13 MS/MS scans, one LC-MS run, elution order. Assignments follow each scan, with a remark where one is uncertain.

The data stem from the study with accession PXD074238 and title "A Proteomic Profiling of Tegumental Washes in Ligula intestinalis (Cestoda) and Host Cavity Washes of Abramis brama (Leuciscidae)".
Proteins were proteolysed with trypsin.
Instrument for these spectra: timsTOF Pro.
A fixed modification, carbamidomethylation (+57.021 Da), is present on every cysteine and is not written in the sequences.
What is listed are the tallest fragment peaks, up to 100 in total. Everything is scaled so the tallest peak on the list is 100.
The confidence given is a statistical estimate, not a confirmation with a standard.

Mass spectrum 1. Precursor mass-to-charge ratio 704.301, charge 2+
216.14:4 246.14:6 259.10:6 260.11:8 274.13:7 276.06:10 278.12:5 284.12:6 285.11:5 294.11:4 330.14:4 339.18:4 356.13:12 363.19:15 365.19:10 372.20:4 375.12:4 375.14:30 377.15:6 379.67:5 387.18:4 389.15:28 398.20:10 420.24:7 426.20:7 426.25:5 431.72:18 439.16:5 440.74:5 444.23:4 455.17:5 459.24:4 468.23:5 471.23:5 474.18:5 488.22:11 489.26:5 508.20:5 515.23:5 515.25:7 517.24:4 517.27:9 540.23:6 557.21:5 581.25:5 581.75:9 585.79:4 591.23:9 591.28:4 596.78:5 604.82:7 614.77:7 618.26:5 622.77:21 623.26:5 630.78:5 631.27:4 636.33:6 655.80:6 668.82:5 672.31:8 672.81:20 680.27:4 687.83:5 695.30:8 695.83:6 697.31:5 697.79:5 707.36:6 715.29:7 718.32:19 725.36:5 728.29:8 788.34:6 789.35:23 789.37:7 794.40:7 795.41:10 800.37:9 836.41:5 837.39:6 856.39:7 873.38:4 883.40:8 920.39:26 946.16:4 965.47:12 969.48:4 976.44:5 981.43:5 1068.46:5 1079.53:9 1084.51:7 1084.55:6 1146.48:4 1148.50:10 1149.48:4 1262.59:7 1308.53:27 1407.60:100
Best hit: VCDLMAHM(+15.99)ASKE
Assignment confidence: 99%
Chemical formula: C56H94N16O20S3 | Backbone bonds with an ion: 9 of 11 | Order taken from the database: M8-A9, S10-K11
Fragment annotation:
260.11 b2+
363.19 y3+
375.14 b3+
389.15 int(CDL)
488.22 b4+
517.24 y9++
581.25 y5+
630.78 b11++
672.31 precursor-CH4SO++
695.30 precursor-H2O++
718.32 y6+
725.36 y7-CH4SO+
789.35 y7+
920.39 y8+
969.48 y9-CH4SO+
981.43 b9-CH4SO+
1068.46 b10-CH4SO+
1084.51 y10-CH4SO+
1148.50 y10+
1308.53 y11+
1407.60 precursor+

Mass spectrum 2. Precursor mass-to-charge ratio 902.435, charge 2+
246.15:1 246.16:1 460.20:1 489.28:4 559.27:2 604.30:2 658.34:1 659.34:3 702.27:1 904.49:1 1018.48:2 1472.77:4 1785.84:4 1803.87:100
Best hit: SEDNIVKDDLADKDAR
Assignment confidence: 90%
Chemical formula: C73H122N22O31 | Backbone bonds with an ion: 5 of 15 | Order taken from the database: S1-D3, N4-K7, D8-A11, K13-D14, A15-R16
Fragment annotation:
246.16 y2+
489.28 y4+
604.30 y5+
1018.48 y9+
1472.77 y13+
1803.87 precursor+

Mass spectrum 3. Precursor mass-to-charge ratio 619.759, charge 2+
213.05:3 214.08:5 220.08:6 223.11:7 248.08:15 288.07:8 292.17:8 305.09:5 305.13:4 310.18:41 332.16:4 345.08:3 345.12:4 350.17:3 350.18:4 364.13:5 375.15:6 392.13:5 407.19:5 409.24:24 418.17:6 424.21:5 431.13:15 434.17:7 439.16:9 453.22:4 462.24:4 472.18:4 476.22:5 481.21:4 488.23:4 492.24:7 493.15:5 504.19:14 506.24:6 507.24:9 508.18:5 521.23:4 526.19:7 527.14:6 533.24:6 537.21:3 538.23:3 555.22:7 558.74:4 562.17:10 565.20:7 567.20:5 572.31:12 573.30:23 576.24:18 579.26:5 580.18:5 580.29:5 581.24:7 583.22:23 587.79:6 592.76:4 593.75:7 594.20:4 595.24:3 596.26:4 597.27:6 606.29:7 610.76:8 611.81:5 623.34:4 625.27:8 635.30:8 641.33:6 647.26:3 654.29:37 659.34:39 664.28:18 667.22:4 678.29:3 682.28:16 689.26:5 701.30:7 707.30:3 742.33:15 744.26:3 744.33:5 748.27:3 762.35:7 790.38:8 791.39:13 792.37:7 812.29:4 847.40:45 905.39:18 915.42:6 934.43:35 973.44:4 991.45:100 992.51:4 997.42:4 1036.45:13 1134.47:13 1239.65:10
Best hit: unknown

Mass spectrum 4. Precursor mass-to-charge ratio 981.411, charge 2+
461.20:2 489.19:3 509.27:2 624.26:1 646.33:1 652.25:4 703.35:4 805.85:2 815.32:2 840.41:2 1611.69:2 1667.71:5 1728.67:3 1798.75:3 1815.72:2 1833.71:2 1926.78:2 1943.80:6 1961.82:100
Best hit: YMGHYYCFHGHQFSK
Assignment confidence: 99%
Chemical formula: C91H116N24O22S2 | Backbone bonds with an ion: 12 of 14 | Order taken from the database: C7-F8, Q12-F13
Fragment annotation:
461.20 a4+
489.19 b4+
509.27 y4+
624.26 a5+
646.33 y5+
652.25 b5+
703.35 y6+
805.85 y12++
815.32 b6+
840.41 y7+
1667.71 y13+
1728.67 b13+
1798.75 y14+
1815.72 b14+
1961.82 precursor+

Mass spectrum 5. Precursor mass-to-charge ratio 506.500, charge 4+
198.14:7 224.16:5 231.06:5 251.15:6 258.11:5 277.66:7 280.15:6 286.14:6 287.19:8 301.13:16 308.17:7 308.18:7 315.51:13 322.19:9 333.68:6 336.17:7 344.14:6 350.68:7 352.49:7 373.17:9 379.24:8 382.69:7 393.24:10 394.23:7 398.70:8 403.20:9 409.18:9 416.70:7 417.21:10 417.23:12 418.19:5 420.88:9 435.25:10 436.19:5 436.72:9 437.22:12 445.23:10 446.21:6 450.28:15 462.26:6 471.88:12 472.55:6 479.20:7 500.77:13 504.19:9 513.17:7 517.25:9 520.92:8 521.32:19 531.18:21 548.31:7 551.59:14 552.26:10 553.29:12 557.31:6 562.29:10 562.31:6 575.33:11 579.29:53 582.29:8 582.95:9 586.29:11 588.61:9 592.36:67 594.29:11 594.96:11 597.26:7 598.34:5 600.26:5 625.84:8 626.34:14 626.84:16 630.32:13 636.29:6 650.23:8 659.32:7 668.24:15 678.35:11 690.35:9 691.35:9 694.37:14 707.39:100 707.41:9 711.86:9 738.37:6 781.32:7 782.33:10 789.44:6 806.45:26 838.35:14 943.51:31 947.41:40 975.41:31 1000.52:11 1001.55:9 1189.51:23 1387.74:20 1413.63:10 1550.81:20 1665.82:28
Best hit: unknown

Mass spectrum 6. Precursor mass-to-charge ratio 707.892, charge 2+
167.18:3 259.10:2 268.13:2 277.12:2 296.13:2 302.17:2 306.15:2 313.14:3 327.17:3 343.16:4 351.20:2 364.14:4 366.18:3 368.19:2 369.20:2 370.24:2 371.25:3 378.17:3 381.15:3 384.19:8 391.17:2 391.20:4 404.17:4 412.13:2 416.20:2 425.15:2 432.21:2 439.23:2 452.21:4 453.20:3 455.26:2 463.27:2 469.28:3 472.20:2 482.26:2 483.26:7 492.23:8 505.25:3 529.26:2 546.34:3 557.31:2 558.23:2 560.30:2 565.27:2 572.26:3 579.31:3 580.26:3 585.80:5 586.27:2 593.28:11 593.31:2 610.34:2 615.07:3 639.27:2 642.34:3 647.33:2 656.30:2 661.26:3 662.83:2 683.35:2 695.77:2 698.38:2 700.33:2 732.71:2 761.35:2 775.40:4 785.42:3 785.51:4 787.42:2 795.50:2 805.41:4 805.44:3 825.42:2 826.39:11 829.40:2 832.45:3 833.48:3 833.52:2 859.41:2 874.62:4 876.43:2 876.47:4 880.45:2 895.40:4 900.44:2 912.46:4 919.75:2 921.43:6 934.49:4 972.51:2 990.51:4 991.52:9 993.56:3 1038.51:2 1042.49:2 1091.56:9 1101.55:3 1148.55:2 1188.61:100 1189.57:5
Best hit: LLPTGGAVLTSEEK
Assignment confidence: 70%
Fragment annotation:
384.19 int(PTGGA)
492.23 y4+
585.80 y12-H2O++
593.28 y5+
610.34 b7+
642.34 y13-H2O++
787.42 y7-H2O+
805.44 y7+
876.47 y8+
972.51 y10-H2O+
990.51 y10+
1091.56 y11+
1188.61 y12+

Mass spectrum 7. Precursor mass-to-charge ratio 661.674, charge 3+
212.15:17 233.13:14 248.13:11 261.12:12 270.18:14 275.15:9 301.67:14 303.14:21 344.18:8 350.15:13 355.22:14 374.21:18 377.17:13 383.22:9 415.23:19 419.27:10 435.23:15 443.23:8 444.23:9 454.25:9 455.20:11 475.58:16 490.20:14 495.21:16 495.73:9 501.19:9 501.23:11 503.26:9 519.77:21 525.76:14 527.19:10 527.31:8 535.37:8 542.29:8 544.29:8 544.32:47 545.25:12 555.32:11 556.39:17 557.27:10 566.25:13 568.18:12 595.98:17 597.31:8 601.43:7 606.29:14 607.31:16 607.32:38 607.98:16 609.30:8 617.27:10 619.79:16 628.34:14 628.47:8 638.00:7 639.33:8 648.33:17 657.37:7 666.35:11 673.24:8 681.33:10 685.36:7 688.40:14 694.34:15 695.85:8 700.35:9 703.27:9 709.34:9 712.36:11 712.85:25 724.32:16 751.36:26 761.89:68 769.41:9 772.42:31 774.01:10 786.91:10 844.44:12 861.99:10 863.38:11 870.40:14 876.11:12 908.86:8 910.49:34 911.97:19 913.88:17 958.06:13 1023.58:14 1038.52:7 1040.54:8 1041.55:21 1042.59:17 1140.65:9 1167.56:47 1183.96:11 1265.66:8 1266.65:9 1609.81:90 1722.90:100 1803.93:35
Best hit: YPLSVFTHHELDAQVAR
Assignment confidence: 99%
Chemical formula: C90H135N25O26 | Backbone bonds with an ion: 8 of 16 | Order taken from the database: F6-H8, H9-E10, L11-D12, A13-R17
Fragment annotation:
261.12 b2+
374.21 b3+
443.23 b4-H2O+
519.77 y9++
542.29 b5-H2O+
544.32 y5+
606.29 b10++
712.36 y12++
761.89 y13++
772.42 y7+
910.49 y16++
1038.52 y9+
1609.81 y14+
1722.90 y15+

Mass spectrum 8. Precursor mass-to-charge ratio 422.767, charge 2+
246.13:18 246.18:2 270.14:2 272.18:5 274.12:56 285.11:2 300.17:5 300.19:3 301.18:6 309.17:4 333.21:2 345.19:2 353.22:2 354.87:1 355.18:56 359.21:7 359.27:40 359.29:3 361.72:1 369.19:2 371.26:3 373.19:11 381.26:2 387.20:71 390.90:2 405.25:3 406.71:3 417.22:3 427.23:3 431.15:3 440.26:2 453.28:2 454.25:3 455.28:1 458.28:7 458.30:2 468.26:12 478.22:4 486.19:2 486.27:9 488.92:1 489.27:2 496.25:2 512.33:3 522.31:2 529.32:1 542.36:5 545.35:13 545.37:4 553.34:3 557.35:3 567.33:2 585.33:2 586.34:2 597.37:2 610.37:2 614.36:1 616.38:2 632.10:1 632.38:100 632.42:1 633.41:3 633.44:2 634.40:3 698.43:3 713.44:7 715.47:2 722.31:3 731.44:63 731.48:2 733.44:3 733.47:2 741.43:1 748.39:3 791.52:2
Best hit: IVSWLVK
Assignment confidence: 90%
Chemical formula: C42H69N9O9 | Backbone bonds with an ion: 6 of 6 | Order taken from the database: none
Fragment annotation:
246.18 y2+
274.12 int(SW)
300.19 b3+
359.27 y3+
387.20 int(SWL)
468.26 b4-H2O+
486.27 b4+
545.35 y4+
614.36 y5-H2O+
632.38 y5+
698.43 b6+
713.44 y6-H2O+
731.44 y6+

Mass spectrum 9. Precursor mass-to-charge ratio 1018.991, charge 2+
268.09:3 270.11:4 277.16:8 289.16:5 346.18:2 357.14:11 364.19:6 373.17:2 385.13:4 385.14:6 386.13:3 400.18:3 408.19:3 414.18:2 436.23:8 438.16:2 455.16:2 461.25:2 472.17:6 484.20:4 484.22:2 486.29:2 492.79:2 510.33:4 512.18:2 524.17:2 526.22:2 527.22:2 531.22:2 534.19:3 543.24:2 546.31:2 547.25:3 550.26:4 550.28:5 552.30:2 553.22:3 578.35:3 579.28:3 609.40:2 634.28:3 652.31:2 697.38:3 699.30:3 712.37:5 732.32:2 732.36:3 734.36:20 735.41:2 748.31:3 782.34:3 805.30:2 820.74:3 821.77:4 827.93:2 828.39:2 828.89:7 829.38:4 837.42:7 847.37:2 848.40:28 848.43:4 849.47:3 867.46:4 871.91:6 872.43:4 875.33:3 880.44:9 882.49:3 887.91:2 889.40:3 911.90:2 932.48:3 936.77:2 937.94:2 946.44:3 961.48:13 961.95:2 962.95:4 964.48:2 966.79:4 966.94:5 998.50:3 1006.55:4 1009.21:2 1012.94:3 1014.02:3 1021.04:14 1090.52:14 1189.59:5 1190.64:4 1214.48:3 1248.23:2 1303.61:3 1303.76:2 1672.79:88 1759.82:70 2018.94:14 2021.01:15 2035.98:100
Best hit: unknown

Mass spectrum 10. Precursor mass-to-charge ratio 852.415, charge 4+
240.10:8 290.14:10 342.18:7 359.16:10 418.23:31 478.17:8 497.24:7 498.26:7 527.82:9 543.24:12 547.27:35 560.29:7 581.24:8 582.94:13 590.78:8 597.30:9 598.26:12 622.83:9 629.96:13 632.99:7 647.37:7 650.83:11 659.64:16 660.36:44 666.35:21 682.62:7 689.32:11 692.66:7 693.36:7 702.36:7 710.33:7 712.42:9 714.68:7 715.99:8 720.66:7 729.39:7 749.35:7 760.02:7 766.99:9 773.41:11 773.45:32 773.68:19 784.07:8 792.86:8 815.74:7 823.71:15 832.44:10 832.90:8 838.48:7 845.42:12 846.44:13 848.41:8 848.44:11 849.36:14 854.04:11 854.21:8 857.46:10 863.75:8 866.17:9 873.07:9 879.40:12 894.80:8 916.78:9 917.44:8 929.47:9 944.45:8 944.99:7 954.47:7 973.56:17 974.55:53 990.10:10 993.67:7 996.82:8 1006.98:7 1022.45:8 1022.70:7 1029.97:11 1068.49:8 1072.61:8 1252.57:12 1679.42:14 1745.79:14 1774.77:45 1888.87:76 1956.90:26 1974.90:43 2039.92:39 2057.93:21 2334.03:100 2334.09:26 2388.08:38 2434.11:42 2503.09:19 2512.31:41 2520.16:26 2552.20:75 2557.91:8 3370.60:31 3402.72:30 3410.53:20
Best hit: no confident match

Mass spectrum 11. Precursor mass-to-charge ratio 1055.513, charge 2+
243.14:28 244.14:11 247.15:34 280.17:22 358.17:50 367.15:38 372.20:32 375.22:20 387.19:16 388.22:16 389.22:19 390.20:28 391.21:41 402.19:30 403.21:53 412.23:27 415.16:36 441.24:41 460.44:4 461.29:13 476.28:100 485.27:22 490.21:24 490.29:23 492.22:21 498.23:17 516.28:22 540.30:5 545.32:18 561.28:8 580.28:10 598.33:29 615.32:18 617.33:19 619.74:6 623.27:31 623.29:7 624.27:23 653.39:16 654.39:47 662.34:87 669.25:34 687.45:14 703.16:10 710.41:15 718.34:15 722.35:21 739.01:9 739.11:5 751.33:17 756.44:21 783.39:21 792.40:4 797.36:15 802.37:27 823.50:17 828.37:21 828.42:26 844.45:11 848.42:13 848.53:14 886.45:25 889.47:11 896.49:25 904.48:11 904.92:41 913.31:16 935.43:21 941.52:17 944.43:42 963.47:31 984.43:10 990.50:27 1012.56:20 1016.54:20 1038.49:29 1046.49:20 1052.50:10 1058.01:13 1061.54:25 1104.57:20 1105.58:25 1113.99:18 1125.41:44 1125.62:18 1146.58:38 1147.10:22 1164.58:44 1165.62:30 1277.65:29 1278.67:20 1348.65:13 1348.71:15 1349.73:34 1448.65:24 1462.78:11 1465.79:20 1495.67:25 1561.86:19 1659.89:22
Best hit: unidentified

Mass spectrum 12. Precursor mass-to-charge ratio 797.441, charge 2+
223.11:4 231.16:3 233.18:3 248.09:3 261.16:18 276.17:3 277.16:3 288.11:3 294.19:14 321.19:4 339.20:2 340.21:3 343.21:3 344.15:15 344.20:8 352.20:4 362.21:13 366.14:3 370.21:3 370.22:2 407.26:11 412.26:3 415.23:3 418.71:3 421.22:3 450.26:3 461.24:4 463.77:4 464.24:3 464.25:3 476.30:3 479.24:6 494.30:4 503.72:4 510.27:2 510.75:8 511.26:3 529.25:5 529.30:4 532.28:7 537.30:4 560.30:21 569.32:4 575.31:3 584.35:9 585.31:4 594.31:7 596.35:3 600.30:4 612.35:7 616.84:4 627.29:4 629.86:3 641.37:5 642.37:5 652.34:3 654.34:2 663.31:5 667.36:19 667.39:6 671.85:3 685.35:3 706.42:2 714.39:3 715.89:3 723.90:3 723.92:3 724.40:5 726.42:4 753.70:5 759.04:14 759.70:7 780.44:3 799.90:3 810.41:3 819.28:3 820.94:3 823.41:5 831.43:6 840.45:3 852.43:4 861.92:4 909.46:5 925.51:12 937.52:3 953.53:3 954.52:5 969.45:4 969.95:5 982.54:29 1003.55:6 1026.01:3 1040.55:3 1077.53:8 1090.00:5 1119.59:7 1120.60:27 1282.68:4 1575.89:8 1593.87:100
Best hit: FLTLHGGNLFSLFK
Assignment confidence: 99%
Chemical formula: C78H116N18O18 | Backbone bonds with an ion: 11 of 13 | Order taken from the database: G7-L9
Fragment annotation:
261.16 b2+
277.16 y2-NH3+
294.19 y2+
344.20 b3-H2O+
352.20 int(TLH)
362.21 b3+
407.26 y3+
476.30 y4-H2O+
494.30 y4+
560.30 y10++
585.31 b11-H2O++
594.31 b11++
612.35 b5+
616.84 y11++
641.37 y5+
667.36 y12++
723.90 y13++
724.40 b13++
823.41 b8-NH3+
925.51 y8+
953.53 b9+
982.54 y9+
1119.59 y10+
1282.68 b12-H2O+
1593.87 precursor+

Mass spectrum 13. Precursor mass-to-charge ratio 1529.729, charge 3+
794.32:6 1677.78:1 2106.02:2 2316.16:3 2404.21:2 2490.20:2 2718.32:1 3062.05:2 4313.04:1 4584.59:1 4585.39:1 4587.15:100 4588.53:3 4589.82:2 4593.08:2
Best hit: IYEDSDAPLQLKGFYEEVSSPLLSEVNFHYPDNTVNSLTR
Assignment confidence: 60%
Fragment annotation:
794.32 b7+
1677.78 y14+
2106.02 y18+
2316.16 y20+
2490.20 y22+
2718.32 y24+